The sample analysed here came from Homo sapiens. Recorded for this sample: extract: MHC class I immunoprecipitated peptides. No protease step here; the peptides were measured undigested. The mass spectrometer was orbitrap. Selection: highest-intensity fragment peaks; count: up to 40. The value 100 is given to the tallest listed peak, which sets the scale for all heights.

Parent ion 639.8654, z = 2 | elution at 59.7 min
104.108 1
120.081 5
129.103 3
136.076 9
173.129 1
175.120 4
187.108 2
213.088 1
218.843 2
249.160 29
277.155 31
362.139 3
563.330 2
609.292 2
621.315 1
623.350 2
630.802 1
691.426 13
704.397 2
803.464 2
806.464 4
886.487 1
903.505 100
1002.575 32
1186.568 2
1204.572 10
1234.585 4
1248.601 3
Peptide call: YIVPDKQIFR
Match confidence: 0.99
Other contenders: none
PTMs: none; Calculated monoisotopic mass: 1277.7132 Da; Source protein: DNA polymerase alpha catalytic subunit (POLA1, P09884); Residues: 801-810; Residues whose order the peaks leave open: Y1-I2, P4-D5, Q7-F9
Fragment assignments: 120.081 = imm F, 136.076 = imm Y, 175.120 = y1, 213.088 = internal-PD, 249.160 = a2, 277.155 = b2, 563.330 = y4, 691.426 = y5, 886.487 = y7-17, 903.505 = y7, 1002.575 = y8